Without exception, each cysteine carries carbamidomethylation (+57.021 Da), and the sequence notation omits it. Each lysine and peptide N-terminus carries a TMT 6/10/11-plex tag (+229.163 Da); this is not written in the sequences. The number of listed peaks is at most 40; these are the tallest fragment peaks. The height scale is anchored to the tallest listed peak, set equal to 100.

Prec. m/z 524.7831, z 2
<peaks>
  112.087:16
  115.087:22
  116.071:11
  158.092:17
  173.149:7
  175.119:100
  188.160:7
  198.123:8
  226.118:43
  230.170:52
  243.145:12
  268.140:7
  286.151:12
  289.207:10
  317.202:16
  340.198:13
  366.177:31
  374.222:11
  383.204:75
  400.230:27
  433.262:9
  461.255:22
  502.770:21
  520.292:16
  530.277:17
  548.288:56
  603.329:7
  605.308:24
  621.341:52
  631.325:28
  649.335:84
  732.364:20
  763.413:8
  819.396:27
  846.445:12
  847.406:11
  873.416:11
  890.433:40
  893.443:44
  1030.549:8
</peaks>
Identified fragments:
112.09 imm R-NH3
158.09 y1-NH3
175.12 y1
198.12 internal PQ-CO
226.12 internal PQ
230.17 tag ion
286.15 y2-NH3
289.21 a1
317.20 b1
374.22 b2
383.20 y3-NH3
400.23 y3
433.26 a3
461.26 b3
520.29 a4
530.28 b4-H2O
548.29 b4
621.34 a5
631.33 b5-H2O
649.34 b5
732.36 y7
Match: SGSSTPQR 0.98
PTMs: only the fixed ones; Calculated mass: 1047.5512 Da; Matched intensity: 68%; Backbone bonds with an ion: 6 of 7; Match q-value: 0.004; Organism: Homo sapiens; Stretches of unproven order: P6-Q7

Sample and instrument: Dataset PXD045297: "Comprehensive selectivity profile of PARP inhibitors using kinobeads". The analysed material came from Homo sapiens. Recorded for this sample: material: lysate mix of HEK293, K-562, HepG2 cells and placenta; method: kinobeads pull-down, TMT labelled. Proteins were digested with trypsin.